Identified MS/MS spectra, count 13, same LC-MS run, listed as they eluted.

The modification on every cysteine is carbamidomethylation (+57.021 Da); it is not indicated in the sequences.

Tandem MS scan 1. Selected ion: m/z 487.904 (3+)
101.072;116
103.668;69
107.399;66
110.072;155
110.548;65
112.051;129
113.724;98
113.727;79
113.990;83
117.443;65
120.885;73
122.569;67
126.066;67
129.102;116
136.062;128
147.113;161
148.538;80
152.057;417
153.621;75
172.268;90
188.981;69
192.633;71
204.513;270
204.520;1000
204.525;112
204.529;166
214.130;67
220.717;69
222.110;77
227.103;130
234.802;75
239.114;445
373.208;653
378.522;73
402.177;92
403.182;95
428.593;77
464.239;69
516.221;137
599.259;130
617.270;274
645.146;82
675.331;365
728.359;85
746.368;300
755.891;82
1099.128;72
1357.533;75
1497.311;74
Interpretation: THYNTVAGSGTPEK (very strong, 99%)
Modified residues: none
Calculated monoisotopic mass: 1460.6896 Da
Bond coverage: 8 of 13
Annotation:
101.072;116 none
103.668;69 none
107.399;66 none
110.072;155 immonium H
110.548;65 none
112.051;129 none
113.724;98 none
113.727;79 none
113.990;83 none
117.443;65 none
120.885;73 none
122.569;67 none
126.066;67 none
129.102;116 y1-H2O+
136.062;128 none
147.113;161 y1+
148.538;80 none
152.057;417 none
153.621;75 none
172.268;90 none
188.981;69 none
192.633;71 none
204.513;270 none
204.520;1000 none
204.525;112 none
204.529;166 none
214.130;67 none
220.717;69 none
222.110;77 none
227.103;130 none
234.802;75 none
239.114;445 b2+
373.208;653 y3+
378.522;73 none
402.177;92 b3+
403.182;95 none
428.593;77 none
464.239;69 none
516.221;137 b4+
599.259;130 b5-H2O+
617.270;274 b5+
645.146;82 none
675.331;365 y7+
728.359;85 y8-H2O+
746.368;300 y8+
755.891;82 none
1099.128;72 none
1357.533;75 none
1497.311;74 none

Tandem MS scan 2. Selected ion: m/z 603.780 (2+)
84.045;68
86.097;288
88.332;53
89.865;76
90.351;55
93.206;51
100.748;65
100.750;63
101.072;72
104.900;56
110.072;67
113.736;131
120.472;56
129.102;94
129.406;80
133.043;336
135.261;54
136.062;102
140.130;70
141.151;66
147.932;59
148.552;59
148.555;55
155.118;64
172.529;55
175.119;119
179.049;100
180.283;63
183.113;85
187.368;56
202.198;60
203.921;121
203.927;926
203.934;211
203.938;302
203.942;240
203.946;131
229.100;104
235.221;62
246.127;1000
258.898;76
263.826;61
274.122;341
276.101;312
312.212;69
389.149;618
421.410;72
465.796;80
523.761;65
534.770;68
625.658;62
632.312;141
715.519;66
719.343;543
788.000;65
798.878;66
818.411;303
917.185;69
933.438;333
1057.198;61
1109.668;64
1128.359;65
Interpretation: CLDVSGNQASR (very strong, 99%)
Modified residues: only the fixed ones
Calculated monoisotopic mass: 1205.5459 Da
Bond coverage: 6 of 10
Annotation:
84.045;68 immonium Q-NH3
86.097;288 immonium L/I
88.332;53 none
89.865;76 none
90.351;55 none
93.206;51 none
100.748;65 none
100.750;63 none
101.072;72 immonium Q
104.900;56 none
110.072;67 none
113.736;131 none
120.472;56 none
129.102;94 none
129.406;80 none
133.043;336 a1+
135.261;54 none
136.062;102 none
140.130;70 none
141.151;66 none
147.932;59 none
148.552;59 none
148.555;55 none
155.118;64 none
172.529;55 none
175.119;119 y1+
179.049;100 none
180.283;63 none
183.113;85 none
187.368;56 none
202.198;60 none
203.921;121 none
203.927;926 none
203.934;211 none
203.938;302 none
203.942;240 none
203.946;131 none
229.100;104 none
235.221;62 none
246.127;1000 a2+
258.898;76 none
263.826;61 none
274.122;341 b2+
276.101;312 none
312.212;69 none
389.149;618 b3+
421.410;72 none
465.796;80 none
523.761;65 y10++
534.770;68 none
625.658;62 none
632.312;141 y6+
715.519;66 none
719.343;543 y7+
788.000;65 none
798.878;66 none
818.411;303 y8+
917.185;69 none
933.438;333 y9+
1057.198;61 none
1109.668;64 none
1128.359;65 none

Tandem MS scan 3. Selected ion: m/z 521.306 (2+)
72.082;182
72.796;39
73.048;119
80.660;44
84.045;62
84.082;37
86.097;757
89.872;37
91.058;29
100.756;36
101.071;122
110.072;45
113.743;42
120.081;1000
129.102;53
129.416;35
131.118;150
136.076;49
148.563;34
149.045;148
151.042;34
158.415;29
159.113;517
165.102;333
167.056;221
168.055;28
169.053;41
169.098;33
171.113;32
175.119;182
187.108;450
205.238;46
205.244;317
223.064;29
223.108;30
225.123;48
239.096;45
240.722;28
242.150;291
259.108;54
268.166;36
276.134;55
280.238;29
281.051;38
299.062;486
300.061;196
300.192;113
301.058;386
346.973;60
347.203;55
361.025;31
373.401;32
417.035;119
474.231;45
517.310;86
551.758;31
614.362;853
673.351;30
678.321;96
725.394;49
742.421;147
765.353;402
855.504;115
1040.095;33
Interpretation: SVLQPAVATR (very strong, 99%)
Modified residues: none
Calculated monoisotopic mass: 1040.5978 Da
Bond coverage: 6 of 9
Annotation:
72.082;182 immonium V
72.796;39 none
73.048;119 none
80.660;44 none
84.045;62 immonium Q-NH3
84.082;37 none
86.097;757 immonium L/I
89.872;37 none
91.058;29 none
100.756;36 none
101.071;122 immonium Q
110.072;45 none
113.743;42 none
120.081;1000 none
129.102;53 none
129.416;35 none
131.118;150 none
136.076;49 none
148.563;34 none
149.045;148 none
151.042;34 none
158.415;29 none
159.113;517 a2+
165.102;333 none
167.056;221 none
168.055;28 none
169.053;41 none
169.098;33 b2-H2O+
171.113;32 none
175.119;182 y1+
187.108;450 b2+
205.238;46 none
205.244;317 none
223.064;29 none
223.108;30 none
225.123;48 none
239.096;45 none
240.722;28 none
242.150;291 int AVA
259.108;54 none
268.166;36 int PAV
276.134;55 none
280.238;29 none
281.051;38 none
299.062;486 none
300.061;196 none
300.192;113 b3+
301.058;386 none
346.973;60 none
347.203;55 y3+
361.025;31 none
373.401;32 none
417.035;119 none
474.231;45 none
517.310;86 y5+
551.758;31 none
614.362;853 y6+
673.351;30 none
678.321;96 none
725.394;49 y7-NH3+
742.421;147 y7+
765.353;402 none
855.504;115 y8+
1040.095;33 none

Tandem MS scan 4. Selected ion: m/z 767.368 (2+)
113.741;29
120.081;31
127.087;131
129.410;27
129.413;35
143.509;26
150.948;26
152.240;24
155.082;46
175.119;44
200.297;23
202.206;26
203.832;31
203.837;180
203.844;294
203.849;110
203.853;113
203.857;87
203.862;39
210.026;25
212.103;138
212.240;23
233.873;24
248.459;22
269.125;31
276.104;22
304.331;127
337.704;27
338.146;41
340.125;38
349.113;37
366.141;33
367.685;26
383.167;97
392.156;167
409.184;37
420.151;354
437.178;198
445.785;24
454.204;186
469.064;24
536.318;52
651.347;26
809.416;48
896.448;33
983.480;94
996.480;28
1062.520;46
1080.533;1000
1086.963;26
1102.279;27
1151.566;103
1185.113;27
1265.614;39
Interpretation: GPNNAPSSSADTFLR (very strong, 99%)
Modified residues: none
Calculated monoisotopic mass: 1532.7219 Da
Bond coverage: 10 of 14
Annotation:
113.741;29 none
120.081;31 immonium F
127.087;131 a2+
129.410;27 none
129.413;35 none
143.509;26 none
150.948;26 none
152.240;24 none
155.082;46 b2+
175.119;44 y1+
200.297;23 none
202.206;26 none
203.832;31 none
203.837;180 none
203.844;294 none
203.849;110 none
203.853;113 none
203.857;87 none
203.862;39 none
210.026;25 none
212.103;138 int PN
212.240;23 none
233.873;24 none
248.459;22 none
269.125;31 b3+
276.104;22 none
304.331;127 none
337.704;27 none
338.146;41 none
340.125;38 none
349.113;37 none
366.141;33 b4-NH3+
367.685;26 none
383.167;97 b4+
392.156;167 none
409.184;37 none
420.151;354 none
437.178;198 b5-NH3+
445.785;24 none
454.204;186 b5+
469.064;24 none
536.318;52 y4+
651.347;26 y5+
809.416;48 y7+
896.448;33 y8+
983.480;94 y9+
996.480;28 none
1062.520;46 y10-H2O+
1080.533;1000 y10+
1086.963;26 none
1102.279;27 none
1151.566;103 y11+
1185.113;27 none
1265.614;39 y12+

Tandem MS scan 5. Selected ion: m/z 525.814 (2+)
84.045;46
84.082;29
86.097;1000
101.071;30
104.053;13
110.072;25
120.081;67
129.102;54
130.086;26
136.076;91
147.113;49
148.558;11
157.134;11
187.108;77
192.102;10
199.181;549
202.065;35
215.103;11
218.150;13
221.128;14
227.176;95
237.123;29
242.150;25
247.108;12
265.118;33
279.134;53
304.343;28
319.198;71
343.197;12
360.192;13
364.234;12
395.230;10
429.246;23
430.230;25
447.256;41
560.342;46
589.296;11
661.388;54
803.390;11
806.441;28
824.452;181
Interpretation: LIYTLQTAK (very strong, 99%)
Modified residues: none
Calculated monoisotopic mass: 1049.6121 Da
Bond coverage: 7 of 8
Annotation:
84.045;46 immonium Q-NH3
84.082;29 immonium K-NH3
86.097;1000 immonium L/I
101.071;30 immonium Q
104.053;13 none
110.072;25 none
120.081;67 none
129.102;54 y1-H2O+
130.086;26 y1-NH3+
136.076;91 immonium Y
147.113;49 y1+
148.558;11 none
157.134;11 none
187.108;77 none
192.102;10 none
199.181;549 a2+
202.065;35 none
215.103;11 none
218.150;13 y2+
221.128;14 none
227.176;95 b2+
237.123;29 int YT-CO
242.150;25 int LQ
247.108;12 int YT-H2O
265.118;33 int YT
279.134;53 none
304.343;28 none
319.198;71 y3+
343.197;12 int TLQ
360.192;13 none
364.234;12 none
395.230;10 none
429.246;23 y4-H2O+
430.230;25 y4-NH3+
447.256;41 y4+
560.342;46 y5+
589.296;11 none
661.388;54 y6+
803.390;11 none
806.441;28 y7-H2O+
824.452;181 y7+

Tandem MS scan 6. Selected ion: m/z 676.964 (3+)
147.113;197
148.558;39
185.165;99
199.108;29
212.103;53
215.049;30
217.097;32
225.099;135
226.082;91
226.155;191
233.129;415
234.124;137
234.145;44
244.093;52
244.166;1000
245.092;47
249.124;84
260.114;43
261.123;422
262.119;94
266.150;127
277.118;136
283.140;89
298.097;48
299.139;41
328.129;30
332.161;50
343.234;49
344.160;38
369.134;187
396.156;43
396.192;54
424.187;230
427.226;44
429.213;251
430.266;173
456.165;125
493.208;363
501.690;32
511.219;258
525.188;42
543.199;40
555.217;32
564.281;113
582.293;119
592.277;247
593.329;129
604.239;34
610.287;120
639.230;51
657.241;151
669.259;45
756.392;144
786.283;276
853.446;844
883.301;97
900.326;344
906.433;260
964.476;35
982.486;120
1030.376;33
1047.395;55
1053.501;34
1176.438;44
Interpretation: ACHSSNENFEPYYSVPK (very strong, 99%)
Modified residues: only the fixed ones
Calculated monoisotopic mass: 2027.8683 Da
Bond coverage: 14 of 16
Annotation:
147.113;197 y1+
148.558;39 none
185.165;99 none
199.108;29 none
212.103;53 none
215.049;30 none
217.097;32 none
225.099;135 int HS
226.082;91 int NE-H2O
226.155;191 y2-H2O+
233.129;415 int PY-CO
234.124;137 int NF-CO
234.145;44 none
244.093;52 int NE
244.166;1000 y2+
245.092;47 none
249.124;84 int FE-CO
260.114;43 none
261.123;422 int PY
262.119;94 int NF
266.150;127 none
277.118;136 int FE
283.140;89 none
298.097;48 int CH
299.139;41 none
328.129;30 none
332.161;50 none
343.234;49 y3+
344.160;38 none
369.134;187 b3+
396.156;43 none
396.192;54 none
424.187;230 int PYY
427.226;44 y7++
429.213;251 none
430.266;173 y4+
456.165;125 b4+
493.208;363 none
501.690;32 none
511.219;258 int PYYS
525.188;42 b5-H2O+
543.199;40 b5+
555.217;32 none
564.281;113 none
582.293;119 none
592.277;247 none
593.329;129 y5+
604.239;34 none
610.287;120 int PYYSV
639.230;51 b6-H2O+
657.241;151 b6+
669.259;45 none
756.392;144 y6+
786.283;276 b7+
853.446;844 y7+
883.301;97 b8-NH3+
900.326;344 b8+
906.433;260 none
964.476;35 y8-H2O+
982.486;120 y8+
1030.376;33 b9-NH3+
1047.395;55 b9+
1053.501;34 none
1176.438;44 b10+

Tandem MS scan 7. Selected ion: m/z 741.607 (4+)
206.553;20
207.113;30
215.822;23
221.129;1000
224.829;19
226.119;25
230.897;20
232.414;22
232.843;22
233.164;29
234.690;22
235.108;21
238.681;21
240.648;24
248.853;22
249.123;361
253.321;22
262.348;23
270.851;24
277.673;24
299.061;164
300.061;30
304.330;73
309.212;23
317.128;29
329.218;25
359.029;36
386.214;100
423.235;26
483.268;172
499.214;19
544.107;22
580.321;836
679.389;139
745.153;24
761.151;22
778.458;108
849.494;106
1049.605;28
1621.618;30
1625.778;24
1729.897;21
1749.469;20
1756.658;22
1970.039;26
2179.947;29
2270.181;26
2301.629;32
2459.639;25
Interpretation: TFLGSVSDYCVHHNHCSIAVVPPPNR (strong, 90%)
Modified residues: only the fixed ones
Calculated monoisotopic mass: 2962.3967 Da
Bond coverage: 8 of 25
Annotation:
206.553;20 none
207.113;30 none
215.822;23 none
221.129;1000 a2+
224.829;19 none
226.119;25 none
230.897;20 none
232.414;22 none
232.843;22 none
233.164;29 none
234.690;22 none
235.108;21 none
238.681;21 none
240.648;24 none
248.853;22 none
249.123;361 b2+
253.321;22 none
262.348;23 none
270.851;24 none
277.673;24 none
299.061;164 none
300.061;30 none
304.330;73 none
309.212;23 none
317.128;29 none
329.218;25 none
359.029;36 none
386.214;100 y3+
423.235;26 none
483.268;172 y4+
499.214;19 none
544.107;22 none
580.321;836 y5+
679.389;139 y6+
745.153;24 none
761.151;22 none
778.458;108 y7+
849.494;106 y8+
1049.605;28 y10+
1621.618;30 none
1625.778;24 none
1729.897;21 none
1749.469;20 none
1756.658;22 none
1970.039;26 none
2179.947;29 none
2270.181;26 none
2301.629;32 none
2459.639;25 none

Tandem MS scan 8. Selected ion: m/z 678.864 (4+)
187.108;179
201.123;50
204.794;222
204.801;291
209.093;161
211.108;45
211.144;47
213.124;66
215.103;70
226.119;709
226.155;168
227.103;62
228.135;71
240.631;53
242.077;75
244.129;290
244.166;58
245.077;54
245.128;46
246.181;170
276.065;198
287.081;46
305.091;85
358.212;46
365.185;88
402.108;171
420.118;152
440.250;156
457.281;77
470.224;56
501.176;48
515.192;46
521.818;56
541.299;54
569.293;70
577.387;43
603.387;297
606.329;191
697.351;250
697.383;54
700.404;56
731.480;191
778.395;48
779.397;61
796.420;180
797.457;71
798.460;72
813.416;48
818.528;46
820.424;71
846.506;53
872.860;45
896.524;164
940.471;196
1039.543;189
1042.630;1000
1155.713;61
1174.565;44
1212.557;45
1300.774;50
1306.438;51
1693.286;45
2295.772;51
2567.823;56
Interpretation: DKPKEDVQVVDCGSLPVDKPFLVK (strong, 90%)
Modified residues: only the fixed ones
Calculated monoisotopic mass: 2711.4204 Da
Bond coverage: 9 of 23
Annotation:
187.108;179 int DV-CO
201.123;50 int SL
204.794;222 none
204.801;291 none
209.093;161 none
211.108;45 none
211.144;47 int LP
213.124;66 none
215.103;70 int DV
226.119;709 b2-H2O+
226.155;168 int KP
227.103;62 b2-NH3+
228.135;71 int VQ
240.631;53 none
242.077;75 none
244.129;290 b2+
244.166;58 none
245.077;54 int ED
245.128;46 int PF
246.181;170 y2+
276.065;198 int DC
287.081;46 int CGS-H2O
305.091;85 int CGS
358.212;46 int PFL
365.185;88 none
402.108;171 none
420.118;152 int DCGS
440.250;156 int PVDK
457.281;77 int PFLV
470.224;56 int PKED
501.176;48 none
515.192;46 none
521.818;56 y9++
541.299;54 none
569.293;70 int PKEDV
577.387;43 none
603.387;297 y5+
606.329;191 none
697.351;250 int PKEDVQ
697.383;54 none
700.404;56 none
731.480;191 y6+
778.395;48 none
779.397;61 y14-NH3++
796.420;180 none
797.457;71 none
798.460;72 none
813.416;48 none
818.528;46 none
820.424;71 none
846.506;53 y7+
872.860;45 none
896.524;164 none
940.471;196 b8+
1039.543;189 b9+
1042.630;1000 y9+
1155.713;61 y10+
1174.565;44 none
1212.557;45 none
1300.774;50 none
1306.438;51 none
1693.286;45 none
2295.772;51 none
2567.823;56 none

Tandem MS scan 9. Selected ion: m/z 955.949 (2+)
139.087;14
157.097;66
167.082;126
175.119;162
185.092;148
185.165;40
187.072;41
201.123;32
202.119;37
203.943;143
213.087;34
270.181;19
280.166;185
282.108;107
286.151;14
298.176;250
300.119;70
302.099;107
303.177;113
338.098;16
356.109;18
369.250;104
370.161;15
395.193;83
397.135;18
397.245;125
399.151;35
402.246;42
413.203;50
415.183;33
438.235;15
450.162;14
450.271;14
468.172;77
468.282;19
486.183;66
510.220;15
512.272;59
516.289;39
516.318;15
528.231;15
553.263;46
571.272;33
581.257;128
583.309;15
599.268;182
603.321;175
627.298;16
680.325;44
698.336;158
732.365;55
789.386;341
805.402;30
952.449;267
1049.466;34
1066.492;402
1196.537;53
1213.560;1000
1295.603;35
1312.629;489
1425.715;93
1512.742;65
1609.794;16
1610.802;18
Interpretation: ADDPSLVFNYGESNVQR (very strong, 99%)
Modified residues: none
Calculated monoisotopic mass: 1909.8806 Da
Bond coverage: 15 of 16
Annotation:
139.087;14 none
157.097;66 int PS-CO
167.082;126 int PS-H2O
175.119;162 y1+
185.092;148 int PS
185.165;40 none
187.072;41 b2+
201.123;32 int SL
202.119;37 none
203.943;143 none
213.087;34 int DP
270.181;19 none
280.166;185 int PSL-H2O
282.108;107 int DPS-H2O
286.151;14 y2-NH3+
298.176;250 int PSL
300.119;70 int DPS
302.099;107 b3+
303.177;113 y2+
338.098;16 none
356.109;18 none
369.250;104 none
370.161;15 none
395.193;83 none
397.135;18 none
397.245;125 int PSLV
399.151;35 b4+
402.246;42 y3+
413.203;50 int DPSL
415.183;33 none
438.235;15 none
450.162;14 none
450.271;14 none
468.172;77 b5-H2O+
468.282;19 none
486.183;66 b5+
510.220;15 none
512.272;59 none
516.289;39 y4+
516.318;15 none
528.231;15 none
553.263;46 none
571.272;33 a6+
581.257;128 b6-H2O+
583.309;15 none
599.268;182 b6+
603.321;175 y5+
627.298;16 none
680.325;44 b7-H2O+
698.336;158 b7+
732.365;55 y6+
789.386;341 y7+
805.402;30 y14++
952.449;267 y8+
1049.466;34 y9-NH3+
1066.492;402 y9+
1196.537;53 y10-NH3+
1213.560;1000 y10+
1295.603;35 y11-NH3+
1312.629;489 y11+
1425.715;93 y12+
1512.742;65 y13+
1609.794;16 y14+
1610.802;18 y14+ 13C

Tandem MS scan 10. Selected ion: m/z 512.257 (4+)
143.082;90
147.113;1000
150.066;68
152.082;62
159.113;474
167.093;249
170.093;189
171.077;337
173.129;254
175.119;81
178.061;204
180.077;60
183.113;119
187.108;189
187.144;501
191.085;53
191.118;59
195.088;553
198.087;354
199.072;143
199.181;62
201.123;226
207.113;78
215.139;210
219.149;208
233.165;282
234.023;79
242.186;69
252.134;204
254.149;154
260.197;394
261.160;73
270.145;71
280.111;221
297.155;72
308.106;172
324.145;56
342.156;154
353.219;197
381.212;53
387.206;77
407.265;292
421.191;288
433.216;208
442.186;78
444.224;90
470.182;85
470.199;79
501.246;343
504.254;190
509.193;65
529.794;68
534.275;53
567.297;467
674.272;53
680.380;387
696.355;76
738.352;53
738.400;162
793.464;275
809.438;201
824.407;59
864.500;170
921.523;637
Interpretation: QSVFGHSMGGHGALICFLK (very strong, 99%)
Modified residues: only the fixed ones
Calculated monoisotopic mass: 2044.9975 Da
Bond coverage: 9 of 18
Annotation:
143.082;90 none
147.113;1000 y1+
150.066;68 none
152.082;62 none
159.113;474 none
167.093;249 none
170.093;189 none
171.077;337 none
173.129;254 none
175.119;81 none
178.061;204 none
180.077;60 none
183.113;119 none
187.108;189 none
187.144;501 none
191.085;53 none
191.118;59 none
195.088;553 none
198.087;354 b2-H2O+
199.072;143 b2-NH3+
199.181;62 none
201.123;226 none
207.113;78 none
215.139;210 none
219.149;208 none
233.165;282 none
234.023;79 none
242.186;69 y2-H2O+
252.134;204 none
254.149;154 none
260.197;394 y2+
261.160;73 none
270.145;71 none
280.111;221 none
297.155;72 b3-H2O+
308.106;172 none
324.145;56 none
342.156;154 int FGH
353.219;197 none
381.212;53 none
387.206;77 int LIC
407.265;292 y3+
421.191;288 int ICF
433.216;208 none
442.186;78 none
444.224;90 b4-H2O+
470.182;85 none
470.199;79 none
501.246;343 b5-H2O+
504.254;190 none
509.193;65 none
529.794;68 y9++
534.275;53 int LICF
567.297;467 y4+
674.272;53 none
680.380;387 y5+
696.355;76 none
738.352;53 none
738.400;162 none
793.464;275 y6+
809.438;201 none
824.407;59 none
864.500;170 y7+
921.523;637 y8+

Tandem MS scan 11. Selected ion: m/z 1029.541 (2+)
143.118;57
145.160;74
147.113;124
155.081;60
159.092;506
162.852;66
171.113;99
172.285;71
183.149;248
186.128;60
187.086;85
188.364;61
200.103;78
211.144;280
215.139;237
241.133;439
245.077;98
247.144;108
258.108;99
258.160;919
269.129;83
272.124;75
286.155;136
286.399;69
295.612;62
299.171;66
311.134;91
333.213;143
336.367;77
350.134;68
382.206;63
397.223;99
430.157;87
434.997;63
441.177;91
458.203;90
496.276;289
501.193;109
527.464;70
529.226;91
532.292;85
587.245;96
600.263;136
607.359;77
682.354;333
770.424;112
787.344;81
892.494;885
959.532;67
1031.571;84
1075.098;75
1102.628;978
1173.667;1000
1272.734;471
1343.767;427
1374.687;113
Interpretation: WVGDEQAVAPLPLWYSVK (very strong, 99%)
Modified residues: none
Calculated monoisotopic mass: 2057.0622 Da
Bond coverage: 12 of 17
Annotation:
143.118;57 int AV-CO
145.160;74 none
147.113;124 y1+
155.081;60 none
159.092;506 immonium W
162.852;66 none
171.113;99 int AV
172.285;71 none
183.149;248 int PL-CO
186.128;60 none
187.086;85 none
188.364;61 none
200.103;78 int QA
211.144;280 int PL
215.139;237 none
241.133;439 none
245.077;98 int DE
247.144;108 none
258.108;99 int EQ
258.160;919 a2+
269.129;83 none
272.124;75 int VGD
286.155;136 b2+
286.399;69 none
295.612;62 none
299.171;66 int QAV
311.134;91 none
333.213;143 y3+
336.367;77 none
350.134;68 none
382.206;63 none
397.223;99 int PLW
430.157;87 int GDEQ
434.997;63 none
441.177;91 none
458.203;90 b4+
496.276;289 y4+
501.193;109 none
527.464;70 none
529.226;91 none
532.292;85 none
587.245;96 b5+
600.263;136 none
607.359;77 int PLPLW
682.354;333 y5+
770.424;112 int PLPLWY
787.344;81 none
892.494;885 y7+
959.532;67 none
1031.571;84 none
1075.098;75 none
1102.628;978 y9+
1173.667;1000 y10+
1272.734;471 y11+
1343.767;427 y12+
1374.687;113 none

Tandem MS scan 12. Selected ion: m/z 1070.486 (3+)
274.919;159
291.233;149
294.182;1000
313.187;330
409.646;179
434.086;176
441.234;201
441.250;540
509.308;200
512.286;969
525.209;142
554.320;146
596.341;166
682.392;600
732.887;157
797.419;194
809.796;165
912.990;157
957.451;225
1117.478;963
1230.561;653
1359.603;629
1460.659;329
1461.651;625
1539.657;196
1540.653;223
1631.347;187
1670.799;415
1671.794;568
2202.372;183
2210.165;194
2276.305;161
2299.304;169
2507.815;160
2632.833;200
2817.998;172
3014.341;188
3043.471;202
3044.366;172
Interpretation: SPSKPVCCGTTSYNPLTELCCDGIAFFK (strong, 90%)
Modified residues: only the fixed ones
Calculated monoisotopic mass: 3208.4338 Da
Bond coverage: 13 of 27
Annotation:
274.919;159 none
291.233;149 none
294.182;1000 y2+
313.187;330 y5++
409.646;179 none
434.086;176 none
441.234;201 int PLTE
441.250;540 y3+
509.308;200 int PSKPV
512.286;969 y4+
525.209;142 none
554.320;146 int PLTEL
596.341;166 b6+
682.392;600 y6+
732.887;157 none
797.419;194 y7+
809.796;165 none
912.990;157 none
957.451;225 y8+
1117.478;963 y9+
1230.561;653 y10+
1359.603;629 y11+
1460.659;329 y12+
1461.651;625 none
1539.657;196 b14+
1540.653;223 b14+ 13C
1631.347;187 none
1670.799;415 y14+
1671.794;568 y14+ 13C
2202.372;183 none
2210.165;194 none
2276.305;161 none
2299.304;169 none
2507.815;160 none
2632.833;200 none
2817.998;172 none
3014.341;188 none
3043.471;202 none
3044.366;172 none

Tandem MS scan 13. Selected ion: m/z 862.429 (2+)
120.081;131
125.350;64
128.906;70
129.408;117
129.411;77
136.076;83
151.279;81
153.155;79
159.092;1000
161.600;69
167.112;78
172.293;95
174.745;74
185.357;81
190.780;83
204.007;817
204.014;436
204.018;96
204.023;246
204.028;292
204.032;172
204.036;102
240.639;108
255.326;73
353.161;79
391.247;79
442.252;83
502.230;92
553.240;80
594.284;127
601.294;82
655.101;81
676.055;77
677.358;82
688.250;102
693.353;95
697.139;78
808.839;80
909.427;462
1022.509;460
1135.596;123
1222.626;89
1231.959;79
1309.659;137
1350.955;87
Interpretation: DLWSSILSEVSSSASR (strong, 90%)
Modified residues: none
Calculated monoisotopic mass: 1722.8424 Da
Bond coverage: 7 of 15
Annotation:
120.081;131 none
125.350;64 none
128.906;70 none
129.408;117 none
129.411;77 none
136.076;83 none
151.279;81 none
153.155;79 none
159.092;1000 immonium W
161.600;69 none
167.112;78 none
172.293;95 none
174.745;74 none
185.357;81 none
190.780;83 none
204.007;817 none
204.014;436 none
204.018;96 none
204.023;246 none
204.028;292 none
204.032;172 none
204.036;102 none
240.639;108 none
255.326;73 none
353.161;79 none
391.247;79 none
442.252;83 none
502.230;92 b4+
553.240;80 none
594.284;127 y6+
601.294;82 none
655.101;81 none
676.055;77 none
677.358;82 none
688.250;102 none
693.353;95 y7+
697.139;78 none
808.839;80 none
909.427;462 y9+
1022.509;460 y10+
1135.596;123 y11+
1222.626;89 y12+
1231.959;79 none
1309.659;137 y13+
1350.955;87 none

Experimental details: Proteins were digested with trypsin. Data acquired on Q Exactive.